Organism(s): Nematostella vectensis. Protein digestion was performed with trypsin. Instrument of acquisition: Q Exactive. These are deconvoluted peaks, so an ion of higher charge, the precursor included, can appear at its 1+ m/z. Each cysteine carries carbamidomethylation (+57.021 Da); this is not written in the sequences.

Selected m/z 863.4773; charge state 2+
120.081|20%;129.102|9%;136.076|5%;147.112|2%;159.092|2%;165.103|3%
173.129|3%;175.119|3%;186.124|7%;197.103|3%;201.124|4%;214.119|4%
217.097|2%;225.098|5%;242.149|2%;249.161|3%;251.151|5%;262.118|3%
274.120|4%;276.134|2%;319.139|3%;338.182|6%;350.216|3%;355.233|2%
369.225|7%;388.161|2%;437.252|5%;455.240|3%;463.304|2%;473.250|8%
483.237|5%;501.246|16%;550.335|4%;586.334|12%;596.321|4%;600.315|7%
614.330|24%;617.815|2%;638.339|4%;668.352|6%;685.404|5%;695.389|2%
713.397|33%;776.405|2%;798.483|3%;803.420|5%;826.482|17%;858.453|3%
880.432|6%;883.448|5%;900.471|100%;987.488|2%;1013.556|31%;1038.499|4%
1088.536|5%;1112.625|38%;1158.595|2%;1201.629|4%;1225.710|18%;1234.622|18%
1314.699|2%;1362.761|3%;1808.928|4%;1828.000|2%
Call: IYSHLVIPPWTRPF (confidence 0.90)
Mods: none | Calculated monoisotopic mass: 1724.9402 Da | Precursor error: -0.1 ppm | Intensity explained: 75% | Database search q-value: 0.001 | Protein: Uncharacterized protein (NEMVEDRAFT_v1g243682, A7S917) | Residues: 43-56 | Peptide ends: one end was not made by the enzyme | Order not shown by the fragments: I1-S3, P9-F14
Fragment ions:
* 120.081 = imm(F)
* 136.076 = imm(Y)
* 159.092 = imm(W)
* 197.103 = int(SH-CO)
* 225.098 = int(SH)
* 249.161 = a2
* 251.151 = int(HL)
* 338.182 = int(SHL)
* 350.216 = int(HLV)
* 388.161 = int(YSH)
* 437.252 = int(SHLV)
* 463.304 = int(HLVI)
* 473.250 = a4
* 483.237 = b4-H2O
* 501.246 = b4
* 586.334 = a5
* 596.321 = b5-H2O
* 614.330 = b5
* 638.339 = int(PPWTR)
* 685.404 = a6
* 695.389 = b6-H2O
* 713.397 = b6
* 798.483 = a7
* 803.420 = y6
* 826.482 = b7
* 883.448 = y7-NH3
* 900.471 = y7
* 1013.556 = y8
* 1112.625 = y9
* 1225.710 = y10
* 1362.761 = y11